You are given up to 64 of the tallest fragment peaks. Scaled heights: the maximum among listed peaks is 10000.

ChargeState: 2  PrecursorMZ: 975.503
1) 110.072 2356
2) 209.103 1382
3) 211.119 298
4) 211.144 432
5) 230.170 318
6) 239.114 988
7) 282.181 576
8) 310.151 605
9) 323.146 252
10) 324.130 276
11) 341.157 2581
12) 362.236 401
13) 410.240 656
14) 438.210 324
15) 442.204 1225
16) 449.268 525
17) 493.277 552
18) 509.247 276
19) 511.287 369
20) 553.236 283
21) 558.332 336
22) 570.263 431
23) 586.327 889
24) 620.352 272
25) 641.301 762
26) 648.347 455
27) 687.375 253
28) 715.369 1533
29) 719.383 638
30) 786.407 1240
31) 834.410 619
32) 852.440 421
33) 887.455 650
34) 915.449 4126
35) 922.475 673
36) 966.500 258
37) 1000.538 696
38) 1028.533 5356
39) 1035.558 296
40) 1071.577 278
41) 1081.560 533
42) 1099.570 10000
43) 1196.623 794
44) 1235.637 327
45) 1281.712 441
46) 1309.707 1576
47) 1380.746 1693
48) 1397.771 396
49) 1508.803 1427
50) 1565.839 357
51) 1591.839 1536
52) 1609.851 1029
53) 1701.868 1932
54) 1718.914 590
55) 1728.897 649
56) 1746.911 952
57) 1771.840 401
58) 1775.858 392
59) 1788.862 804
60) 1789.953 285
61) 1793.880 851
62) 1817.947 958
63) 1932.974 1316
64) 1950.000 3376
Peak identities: 341.157 -> y(3) +HAN | 442.204 -> y(4) +T | 570.263 -> y(5) +Q | 641.301 -> y(6) +A | 922.475 -> y(9) +APL | 1035.558 -> y(10) +L | 1235.637 -> y(12) +AE | 362.236 -> b(1) +[TMTpro]-G | 449.268 -> b(2) +S | 586.327 -> b(3) +H | 715.369 -> b(4) +E | 786.407 -> b(5) +A | 915.449 -> b(6) +E | 1028.533 -> b(7) +L | 1099.570 -> b(8) +A | 1196.623 -> b(9) +P | 1309.707 -> b(10) +L | 1380.746 -> b(11) +A | 1508.803 -> b(12) +Q | 1609.851 -> b(13) +T | 1746.911 -> b(14) +H | 1817.947 -> b(15) +A | 323.146 -> y(3)-H2O | 324.130 -> y(3)-NH3 | 553.236 -> y(5)-NH3 | 834.410 -> y(8)-NH3 | 1081.560 -> b(8)-H2O | 1591.839 -> b(13)-H2O | 1728.897 -> b(14)-H2O | 558.332 -> a(3) | 687.375 -> a(4) | 887.455 -> a(6) | 1000.538 -> a(7) | 1071.577 -> a(8) | 1281.712 -> a(10) | 1718.914 -> a(14) | 1789.953 -> a(15) | 966.500 -> parent-H2O^2 | 1950.000 -> parent | 209.103 -> HA internal | 211.119 -> TH-CO internal | 211.144 -> PL internal | 239.114 -> TH internal | 282.181 -> LAP internal | 310.151 -> THA internal | 410.240 -> PLAQ internal | 438.210 -> AQTH internal | 511.287 -> PLAQT internal | 648.347 -> PLAQTH internal | 110.072 -> Imm-H
Candidates, best first:
1) [TMTpro]-GSHEAELAPLAQTHAN, probability 0.99
Modifications: a TMTpro tag on the N-terminus
Calculated monoisotopic mass: 1948.9927 Da
Bond coverage: 15 of 15
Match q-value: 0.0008
Neutral mass: 1948.991 Da
Cleavage: one end was not made by the enzyme
Order taken from the database: none

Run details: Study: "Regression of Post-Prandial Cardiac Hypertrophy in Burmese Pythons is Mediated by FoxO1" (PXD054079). This one is from Python bivittatus. Recorded for this sample: material: heart ventricle tissue; mixed: pooled feeding timepoints (TMT multiplex). The protease here was trypsin. Acquisition instrument: Q Exactive HF-X. The software merged each recognised isotope cluster into one peak at charge 1.